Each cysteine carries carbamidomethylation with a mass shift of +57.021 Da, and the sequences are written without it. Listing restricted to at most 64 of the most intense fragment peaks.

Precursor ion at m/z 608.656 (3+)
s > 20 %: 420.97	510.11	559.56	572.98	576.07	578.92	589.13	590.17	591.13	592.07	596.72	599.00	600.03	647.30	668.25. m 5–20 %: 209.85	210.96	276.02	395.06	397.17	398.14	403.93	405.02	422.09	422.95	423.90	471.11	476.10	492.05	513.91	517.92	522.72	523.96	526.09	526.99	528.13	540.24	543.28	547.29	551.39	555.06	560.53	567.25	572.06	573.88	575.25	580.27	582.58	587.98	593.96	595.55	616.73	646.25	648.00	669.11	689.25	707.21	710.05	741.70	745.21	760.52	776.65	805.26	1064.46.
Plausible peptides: {"ELTSYIPFLLNQETR": 0.90}
Formula: C83H130N20O26; Monoisotopic mass: 1822.9465 Da; Cleavages seen: 5 of 14; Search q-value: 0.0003; Precursor neutral mass: 1822.946 Da; Stretches of unproven order: E1-I6, P7-L9, N11-Q12, T14-R15
What each peak is:
276.02	y2
405.02	y3
559.56	y9^2+
589.13	b10^2+
647.30	y5
707.21	b6
760.52	y6
1064.46	b9

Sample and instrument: Peptides were generated by digestion with trypsin. For these spectra the fragmentation method was CID. The fragment scans are low resolution (about ±0.5 m/z).